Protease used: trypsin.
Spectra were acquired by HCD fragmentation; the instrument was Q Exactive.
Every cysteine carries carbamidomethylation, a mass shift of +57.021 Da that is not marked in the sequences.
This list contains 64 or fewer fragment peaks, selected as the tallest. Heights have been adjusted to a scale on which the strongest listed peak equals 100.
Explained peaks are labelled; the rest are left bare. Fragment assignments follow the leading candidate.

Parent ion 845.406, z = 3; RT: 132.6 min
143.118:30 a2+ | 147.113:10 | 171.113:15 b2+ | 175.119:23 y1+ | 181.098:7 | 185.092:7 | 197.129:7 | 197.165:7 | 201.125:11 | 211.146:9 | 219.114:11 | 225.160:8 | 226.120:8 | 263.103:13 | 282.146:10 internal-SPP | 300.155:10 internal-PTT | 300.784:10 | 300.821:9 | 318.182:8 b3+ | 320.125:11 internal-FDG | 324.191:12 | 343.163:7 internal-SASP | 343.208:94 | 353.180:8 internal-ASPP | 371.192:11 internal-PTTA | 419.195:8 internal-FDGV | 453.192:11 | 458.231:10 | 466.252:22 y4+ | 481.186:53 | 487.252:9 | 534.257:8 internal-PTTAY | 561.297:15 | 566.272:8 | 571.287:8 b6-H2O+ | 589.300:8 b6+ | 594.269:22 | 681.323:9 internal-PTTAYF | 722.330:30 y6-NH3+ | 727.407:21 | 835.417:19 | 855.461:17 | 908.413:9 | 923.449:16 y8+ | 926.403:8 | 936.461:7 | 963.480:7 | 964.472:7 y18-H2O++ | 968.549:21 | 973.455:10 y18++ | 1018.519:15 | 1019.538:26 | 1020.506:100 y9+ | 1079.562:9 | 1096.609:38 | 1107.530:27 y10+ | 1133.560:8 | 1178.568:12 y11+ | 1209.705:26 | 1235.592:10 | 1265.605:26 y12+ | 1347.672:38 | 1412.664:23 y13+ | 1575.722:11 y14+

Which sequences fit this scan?
1. GLFDGVPTTAYFSASPPSLCPHGR, probability 99%